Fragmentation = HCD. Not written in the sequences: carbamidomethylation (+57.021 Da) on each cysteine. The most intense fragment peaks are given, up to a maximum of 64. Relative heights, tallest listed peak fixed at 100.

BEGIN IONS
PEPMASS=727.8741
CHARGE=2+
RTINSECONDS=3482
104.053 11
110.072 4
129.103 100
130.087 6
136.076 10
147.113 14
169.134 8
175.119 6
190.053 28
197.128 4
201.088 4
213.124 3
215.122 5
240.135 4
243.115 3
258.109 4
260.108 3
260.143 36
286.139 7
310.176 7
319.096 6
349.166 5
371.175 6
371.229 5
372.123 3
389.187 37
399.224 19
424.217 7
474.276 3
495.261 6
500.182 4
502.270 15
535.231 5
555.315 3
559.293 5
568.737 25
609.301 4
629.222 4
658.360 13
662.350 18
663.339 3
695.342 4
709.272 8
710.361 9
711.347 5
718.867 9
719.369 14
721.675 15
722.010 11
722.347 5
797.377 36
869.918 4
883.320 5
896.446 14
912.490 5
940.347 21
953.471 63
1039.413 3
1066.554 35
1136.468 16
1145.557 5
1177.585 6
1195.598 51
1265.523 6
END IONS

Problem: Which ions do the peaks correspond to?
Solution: y1 at 147.11, y2 at 310.18, y3 at 424.22, y4 at 495.26, y5 at 609.30, y7 at 797.38, y8 at 896.45, y9 at 953.47, y10 at 1066.55, y11 at 1195.60, y12²⁺ at 662.35, b2 at 260.14, b3 at 389.19, b4 at 502.27, b5 at 559.29, b6 at 658.36, b11 at 1145.56, y1-H2O at 129.10, y1-NH3 at 130.09, y11-H2O at 1177.59, b2-NH3 at 243.12, b3-H2O at 371.18, a4 at 474.28, prec-H2O²⁺ at 718.87, int. KEL at 371.23, int. ELGV at 399.22, imm(M) at 104.05, imm(Y) at 136.08, prec-H2O²⁺+i at 719.37

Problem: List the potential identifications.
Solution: {"MKELGVSTNANYK": "near certain, 99%"}

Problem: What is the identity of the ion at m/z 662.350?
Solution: Assignment for m/z 662.350: y12²⁺, i.e. the last 12 residues (KELGVSTNANYK), charge 2+.

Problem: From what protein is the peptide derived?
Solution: Ubiquitin-like domain-containing CTD phosphatase 1 (UBLCP1, Q8WVY7), residues 194 to 206.

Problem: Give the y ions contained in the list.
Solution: y1, y2, y3, y4, y5, y7, y8, y9, y10, y11 and y12.